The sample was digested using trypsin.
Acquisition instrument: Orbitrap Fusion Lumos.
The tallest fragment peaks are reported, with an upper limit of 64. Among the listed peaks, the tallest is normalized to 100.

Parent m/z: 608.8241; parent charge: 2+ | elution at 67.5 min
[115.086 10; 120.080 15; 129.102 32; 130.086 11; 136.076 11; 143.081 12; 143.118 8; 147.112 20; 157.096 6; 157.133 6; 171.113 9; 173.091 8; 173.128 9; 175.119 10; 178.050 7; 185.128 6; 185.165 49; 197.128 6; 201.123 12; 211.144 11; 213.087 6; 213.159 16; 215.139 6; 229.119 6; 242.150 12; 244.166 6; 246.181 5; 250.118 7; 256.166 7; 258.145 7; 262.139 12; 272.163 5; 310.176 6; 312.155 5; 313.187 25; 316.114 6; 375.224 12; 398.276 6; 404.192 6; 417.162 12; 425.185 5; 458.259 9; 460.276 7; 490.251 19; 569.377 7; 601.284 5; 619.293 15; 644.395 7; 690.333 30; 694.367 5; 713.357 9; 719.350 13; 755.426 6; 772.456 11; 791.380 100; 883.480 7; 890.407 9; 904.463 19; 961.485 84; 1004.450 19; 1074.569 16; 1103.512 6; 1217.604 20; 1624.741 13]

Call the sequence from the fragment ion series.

The neutral mass calculated from the precursor m/z 608.8241 and charge 2+ is 1215.634 Da.

We read the y series from the C-terminus, starting from water plus a proton (19.018):
y1 147.112: +128.094 = K
y2 262.139: +115.027 = D
y3 375.224: +113.085 = L/I
y4 490.251: +115.027 = D
y5 619.293: +129.042 = E
y6 690.333: +71.040 = A
y7 791.380: +101.047 = T
y8 904.463: +113.083 = L/I
y9 961.485: +57.022 = G
y10 1074.569: +113.084 = L/I
Mass difference, last y ion to MH+: 142.07 = possibly A + A

Stepping through the b ions from the N-terminus, beginning from a proton (1.007):
b2 143.081: +142.074 = possibly A + A
b3 256.166: +113.085 = L/I
b4 313.187: +57.021 = G

Reading, N- to C-terminus: <142.074>LGLTAEDLDK (unresolved stretches are given as masses). Mass does not tell L from I, so L stands for either.

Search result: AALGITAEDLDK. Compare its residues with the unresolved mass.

- AA: calculated 142.074, observed 142.074
Total: 1215.635 Da calculated, 1215.634 Da from the precursor.

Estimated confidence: 99%
Explained peaks:
115.086 a2
129.102 y1-H2O
130.086 y1-NH3
143.081 b2
143.118 internal-LG-CO
147.112 y1
157.133 internal-AL-CO
171.113 internal-LG
173.091 internal-TA
185.128 internal-AL
197.128 internal-IT-H2O
201.123 internal-DL-CO
215.139 internal-IT
229.119 internal-DL
242.150 internal-ALG
256.166 b3
262.139 y2
272.163 internal-GIT
313.187 b4
316.114 internal-AED
375.224 y3
417.162 internal-TAED
490.251 y4
601.284 y5-H2O
619.293 y5
690.333 y6
791.380 y7
904.463 y8
961.485 y9
1074.569 y10